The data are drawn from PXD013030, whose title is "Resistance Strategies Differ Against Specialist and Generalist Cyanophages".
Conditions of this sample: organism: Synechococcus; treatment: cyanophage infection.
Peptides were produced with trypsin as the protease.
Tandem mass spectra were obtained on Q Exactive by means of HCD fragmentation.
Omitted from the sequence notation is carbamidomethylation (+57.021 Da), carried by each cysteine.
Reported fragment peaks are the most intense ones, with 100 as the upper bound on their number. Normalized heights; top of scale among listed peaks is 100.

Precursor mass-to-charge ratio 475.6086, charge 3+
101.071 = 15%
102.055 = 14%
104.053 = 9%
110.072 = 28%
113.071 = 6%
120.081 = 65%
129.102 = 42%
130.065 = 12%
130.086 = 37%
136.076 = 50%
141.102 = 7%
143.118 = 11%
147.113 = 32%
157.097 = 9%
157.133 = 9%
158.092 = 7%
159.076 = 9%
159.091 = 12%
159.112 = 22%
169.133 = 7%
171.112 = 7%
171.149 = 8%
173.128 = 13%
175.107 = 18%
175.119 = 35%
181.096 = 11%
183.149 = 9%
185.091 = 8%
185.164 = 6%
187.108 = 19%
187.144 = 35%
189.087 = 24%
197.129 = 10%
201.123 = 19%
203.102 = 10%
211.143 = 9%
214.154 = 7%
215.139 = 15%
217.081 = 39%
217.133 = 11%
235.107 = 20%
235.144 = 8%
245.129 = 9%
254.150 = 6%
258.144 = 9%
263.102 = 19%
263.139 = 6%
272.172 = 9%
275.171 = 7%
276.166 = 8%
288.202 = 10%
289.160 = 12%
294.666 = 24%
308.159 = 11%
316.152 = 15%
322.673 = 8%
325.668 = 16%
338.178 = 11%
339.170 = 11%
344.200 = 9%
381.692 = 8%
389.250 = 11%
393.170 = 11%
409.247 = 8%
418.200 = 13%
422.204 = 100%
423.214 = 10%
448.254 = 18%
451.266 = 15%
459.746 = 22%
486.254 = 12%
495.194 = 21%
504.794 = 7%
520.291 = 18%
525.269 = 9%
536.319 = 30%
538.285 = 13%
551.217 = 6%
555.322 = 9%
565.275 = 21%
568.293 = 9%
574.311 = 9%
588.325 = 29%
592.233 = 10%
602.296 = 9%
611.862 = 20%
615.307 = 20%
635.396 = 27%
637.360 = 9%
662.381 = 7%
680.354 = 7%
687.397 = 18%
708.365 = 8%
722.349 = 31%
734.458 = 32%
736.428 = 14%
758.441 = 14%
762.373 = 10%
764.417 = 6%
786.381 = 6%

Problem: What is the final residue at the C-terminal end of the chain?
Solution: K, lysine.

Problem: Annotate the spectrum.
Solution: 147.113 (y1 +K), 275.171 (y2 +Q), 574.311 (y5 +AEV), 687.397 (y6 +I), 344.200 (y6^2), 758.441 (y7 +A), 448.254 (y8^2 +H), 504.794 (y9^2 +L), 555.322 (y10^2 +T), 611.862 (y11^2 +L), 662.381 (y12^2 +T), 203.102 (b2 +TT), 129.102 (y1-18), 130.086 (y1-17), 258.144 (y2-17), 486.254 (y4-17), 185.091 (b2-18), 175.107 (a2), 101.071 (imm(Q)), 102.055 (imm(E)), 110.072 (imm(H))

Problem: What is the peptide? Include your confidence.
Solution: TTLTLHAIAEVQK
Estimated probability: 99%

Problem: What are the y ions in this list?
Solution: y1, y2, y5, y6, y7, y8, y9, y10, y11 and y12.

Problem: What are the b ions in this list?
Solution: b2.